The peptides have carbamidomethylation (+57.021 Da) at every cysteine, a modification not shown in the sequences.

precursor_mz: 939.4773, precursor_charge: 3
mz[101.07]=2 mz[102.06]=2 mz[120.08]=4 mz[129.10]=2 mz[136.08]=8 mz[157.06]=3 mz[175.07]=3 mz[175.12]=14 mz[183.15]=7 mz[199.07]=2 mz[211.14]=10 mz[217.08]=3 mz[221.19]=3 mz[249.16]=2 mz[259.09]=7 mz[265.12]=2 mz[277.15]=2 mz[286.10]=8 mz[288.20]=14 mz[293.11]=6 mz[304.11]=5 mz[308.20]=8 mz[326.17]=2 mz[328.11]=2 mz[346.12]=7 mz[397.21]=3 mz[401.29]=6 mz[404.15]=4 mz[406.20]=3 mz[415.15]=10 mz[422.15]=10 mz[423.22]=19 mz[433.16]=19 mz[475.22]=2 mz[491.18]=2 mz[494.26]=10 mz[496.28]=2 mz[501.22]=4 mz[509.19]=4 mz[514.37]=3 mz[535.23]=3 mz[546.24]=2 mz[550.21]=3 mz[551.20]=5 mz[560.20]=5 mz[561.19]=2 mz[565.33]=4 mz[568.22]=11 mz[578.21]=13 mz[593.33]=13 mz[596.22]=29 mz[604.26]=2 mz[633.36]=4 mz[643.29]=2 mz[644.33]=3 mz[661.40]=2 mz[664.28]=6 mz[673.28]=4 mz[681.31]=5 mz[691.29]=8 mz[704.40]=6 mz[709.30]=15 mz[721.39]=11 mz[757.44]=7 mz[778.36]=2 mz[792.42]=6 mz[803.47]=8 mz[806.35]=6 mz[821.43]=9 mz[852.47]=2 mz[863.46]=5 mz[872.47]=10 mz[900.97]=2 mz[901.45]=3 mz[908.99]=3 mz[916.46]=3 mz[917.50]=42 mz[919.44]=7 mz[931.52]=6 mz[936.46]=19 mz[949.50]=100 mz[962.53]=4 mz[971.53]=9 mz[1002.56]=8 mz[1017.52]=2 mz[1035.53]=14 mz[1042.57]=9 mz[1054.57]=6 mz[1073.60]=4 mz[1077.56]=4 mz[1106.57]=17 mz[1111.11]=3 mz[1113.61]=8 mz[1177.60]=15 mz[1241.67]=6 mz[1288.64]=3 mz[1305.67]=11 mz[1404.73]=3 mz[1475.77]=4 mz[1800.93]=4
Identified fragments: 288.20 -> y2; 401.29 -> y3; 514.37 -> y4; 661.40 -> y5; 821.43 -> y6; 936.46 -> y7; 1035.53 -> y8; 1106.57 -> y9; 1177.60 -> y10; 1305.67 -> y11; 1404.73 -> y12; 1475.77 -> y13; 1800.93 -> y16; 900.97 -> y16^2+; 949.50 -> y17^2+; 1054.57 -> y19^2+; 1111.11 -> y20^2+; 304.11 -> b3; 433.16 -> b4; 596.22 -> b5; 709.30 -> b6; 806.35 -> b7; 919.44 -> b8; 757.44 -> y6-CH4SO; 872.47 -> y7-CH4SO; 971.53 -> y8-CH4SO; 1017.52 -> y8-H2O; 1042.57 -> y9-CH4SO; 1113.61 -> y10-CH4SO; 1241.67 -> y11-CH4SO; 1288.64 -> y11-NH3; 644.33 -> y11-H2O^2+; 917.50 -> y17-CH4SO^2+; 286.10 -> b3-H2O; 415.15 -> b4-H2O; 578.21 -> b5-H2O; 691.29 -> b6-H2O; 568.22 -> a5; 681.31 -> a6; 778.36 -> a7; 199.07 -> int(SE-H2O); 211.14 -> int(IP); 217.08 -> int(SE); 249.16 -> int(YI-CO); 259.09 -> int(EE); 265.12 -> int(EY-CO); 277.15 -> int(YI); 293.11 -> int(EY); 308.20 -> int(PLP); 328.11 -> int(SEE-H2O); 346.12 -> int(SEE); 397.21 -> int(PLDA); 404.15 -> int(EEY-H2O); 422.15 -> int(EEY); 423.22 -> int(PPLD); 494.26 -> int(PPLDA); 509.19 -> int(SEEY); 593.33 -> int(PPLDAV); 633.36 -> int(PLPPLD)
Assignment: SSEEYIPLPPLDAVQAAVDCM[Oxidation]LILR
Certainty: secure, 99%
Alternatives: -
Modified residues: oxidation on M21
Monoisotopic mass: 2815.4136 Da
Matched intensity: 77%
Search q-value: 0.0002
Source protein: AAEL006398-PA (AaeL_AAEL006398, Q176E3)
Protein positions: 153-177
Taxon: Aedes aegypti
Observed mass: 2815.410 Da
Order not shown by the fragments: S1-E3, P10-D12, L24-R25

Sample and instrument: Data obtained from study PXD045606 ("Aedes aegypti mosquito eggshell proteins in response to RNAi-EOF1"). The sample was prepared from Aedes aegypti aegypti. Aedes aegypti females were injected with dsRNA against eggshell organizing factor 1 (EOF1) or a firefly luciferase control, then blood fed. Eggshells from mature follicles were isolated and their proteins compared by proteomics to find proteins changed by EOF1 knockdown. Sample conditions: material: eggshell from mature ovarian follicles; extract: 6 M guanidine hydrochloride extraction, gel band; time: 4 days after blood meal. Digestion of the proteins employed trypsin. Source instrument: Q Exactive Plus.